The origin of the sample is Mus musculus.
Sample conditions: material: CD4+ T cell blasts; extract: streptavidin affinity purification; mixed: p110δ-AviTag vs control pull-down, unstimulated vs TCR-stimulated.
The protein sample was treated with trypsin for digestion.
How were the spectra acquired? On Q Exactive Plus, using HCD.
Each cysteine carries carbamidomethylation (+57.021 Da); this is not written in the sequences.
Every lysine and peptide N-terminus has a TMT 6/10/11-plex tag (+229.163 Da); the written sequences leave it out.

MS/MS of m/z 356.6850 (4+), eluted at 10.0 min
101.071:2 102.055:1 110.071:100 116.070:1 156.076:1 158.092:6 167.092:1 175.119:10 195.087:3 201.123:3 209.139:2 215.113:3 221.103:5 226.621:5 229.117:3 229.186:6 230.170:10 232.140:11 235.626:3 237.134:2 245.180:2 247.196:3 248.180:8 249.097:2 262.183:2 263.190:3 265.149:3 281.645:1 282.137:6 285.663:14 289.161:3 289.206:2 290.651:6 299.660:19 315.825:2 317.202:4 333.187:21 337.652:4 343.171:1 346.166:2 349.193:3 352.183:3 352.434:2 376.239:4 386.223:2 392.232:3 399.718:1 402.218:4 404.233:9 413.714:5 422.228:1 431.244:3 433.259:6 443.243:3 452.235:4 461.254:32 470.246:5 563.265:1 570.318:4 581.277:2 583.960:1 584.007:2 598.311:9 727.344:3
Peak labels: 175.119 (y1); 232.140 (y2); 333.187 (y3); 470.246 (y4); 235.626 (y4^2+); 727.344 (y6); 317.202 (b1); 404.233 (b2); 461.254 (b3); 598.311 (b4); 299.660 (b4^2+); 349.193 (b5^2+); 413.714 (b6^2+); 158.092 (y1-NH3); 215.113 (y2-NH3); 452.235 (y4-H2O); 226.621 (y4-H2O^2+); 581.277 (y5-NH3); 386.223 (b2-H2O); 443.243 (b3-H2O); 289.206 (a1); 376.239 (a2); 433.259 (a3); 570.318 (a4); 352.183 (precursor-H2O^4+); 167.092 (int GH-CO); 195.087 (int GH); 201.123 (int VE-CO); 209.139 (int HV-CO); 229.117 (int VE); 237.134 (int HV); 101.071 (immonium Q); 102.055 (immonium E); 110.071 (immonium H); 230.170 (tag ion); 352.434 (precursor-H2O^4+ isotope)
Likeliest peptide: SSGHVEQHTGR (99%)
Mods: only the fixed ones | Monoisotopic mass: 1422.7167 Da | Cleavages seen: 10 of 10 | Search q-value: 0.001 | Taxon: Mus musculus | Precursor neutral mass: 1422.711 Da | Specificity: one end was not made by the enzyme | Residues whose order the peaks leave open: none